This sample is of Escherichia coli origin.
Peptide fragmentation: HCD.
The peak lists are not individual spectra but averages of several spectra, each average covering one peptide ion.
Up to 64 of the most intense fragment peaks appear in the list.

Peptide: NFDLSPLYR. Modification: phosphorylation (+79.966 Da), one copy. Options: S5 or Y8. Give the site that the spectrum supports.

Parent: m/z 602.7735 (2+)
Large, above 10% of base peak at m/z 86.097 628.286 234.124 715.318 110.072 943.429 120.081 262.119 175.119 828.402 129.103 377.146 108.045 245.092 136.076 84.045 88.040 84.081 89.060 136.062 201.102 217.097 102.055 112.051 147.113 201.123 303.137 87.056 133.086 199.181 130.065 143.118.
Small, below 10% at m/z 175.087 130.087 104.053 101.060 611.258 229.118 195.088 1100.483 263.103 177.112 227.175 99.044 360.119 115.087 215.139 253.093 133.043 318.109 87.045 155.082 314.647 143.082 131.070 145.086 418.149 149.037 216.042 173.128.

Y8 is the site: NFDLSPLY[Phospho]R. For y4++ at 314.647, y2 at 418.149 and y4 at 628.286, Y8 gives a match and placement on S5 gives none.

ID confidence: very high
Ion assignments:
Imm-L/I 86.10
a1 87.06
Imm-D 88.04
Imm-F 120.08
Imm-Y 136.08
int(LS-CO) 173.13
y1 175.12
int(LS) 201.12
Imm-Y(ph) 216.04
int(DL) 229.12
a2 234.12
b2-NH3 245.09
b2 262.12
int(FD) 263.10
y4++ 314.65
b3-NH3 360.12
b3 377.15
y2 418.15
y4-NH3 611.26
y4 628.29
y5 715.32
y6 828.40
y7 943.43